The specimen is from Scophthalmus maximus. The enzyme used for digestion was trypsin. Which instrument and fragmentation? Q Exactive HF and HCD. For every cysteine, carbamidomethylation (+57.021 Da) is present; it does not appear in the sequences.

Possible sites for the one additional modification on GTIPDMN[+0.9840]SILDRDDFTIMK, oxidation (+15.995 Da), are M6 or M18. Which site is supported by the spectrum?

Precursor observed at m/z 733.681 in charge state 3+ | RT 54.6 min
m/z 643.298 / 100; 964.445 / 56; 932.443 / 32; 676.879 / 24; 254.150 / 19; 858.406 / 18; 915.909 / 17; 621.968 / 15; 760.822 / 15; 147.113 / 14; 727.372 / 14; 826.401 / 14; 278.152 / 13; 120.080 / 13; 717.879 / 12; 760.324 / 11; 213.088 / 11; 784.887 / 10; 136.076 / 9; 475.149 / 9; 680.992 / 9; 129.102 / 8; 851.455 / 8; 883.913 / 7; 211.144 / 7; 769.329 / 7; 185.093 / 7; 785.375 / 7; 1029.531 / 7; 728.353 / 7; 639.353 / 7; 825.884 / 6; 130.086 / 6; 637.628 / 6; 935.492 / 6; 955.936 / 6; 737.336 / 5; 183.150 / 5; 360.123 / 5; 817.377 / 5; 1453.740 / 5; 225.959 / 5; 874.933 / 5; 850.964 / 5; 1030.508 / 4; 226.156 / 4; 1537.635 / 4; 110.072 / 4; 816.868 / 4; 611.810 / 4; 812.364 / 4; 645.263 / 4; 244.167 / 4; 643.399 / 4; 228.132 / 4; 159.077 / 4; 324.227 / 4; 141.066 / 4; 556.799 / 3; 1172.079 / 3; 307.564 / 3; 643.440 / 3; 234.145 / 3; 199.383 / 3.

y2 at 278.152, y12(2+) at 727.372 and y13(2+) at 784.887: consistent with M6, not with M18. The site is M6, that is, GTIPDM[+15.9949]N[+0.9840]SILDRDDFTIMK.

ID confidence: 99%
Marked peaks:
147.113	y1 +K
278.152	y2 +M
639.353	y5 +FTI
1453.740	y12
727.372	y12(2+)
784.887	y13(2+) +N[+0.9840]
858.406	y14(2+) +M[+15.9949]
915.909	y15(2+) +D
964.445	y16(2+) +P
643.298	y16(3+)
680.992	y17(3+) +I
159.077	b2 +GT
129.102	y1-H2O
130.086	y1-NH3
826.401	y14-CH4SO(2+)
883.913	y15-CH4SO(2+)
932.443	y16-CH4SO(2+)
955.936	y16-NH3(2+)
141.066	b2-H2O
254.150	b3-H2O
244.167	a3
360.123	PDM[+15.9949] internal
475.149	PDM[+15.9949]N[+0.9840] internal
120.080	imm(F)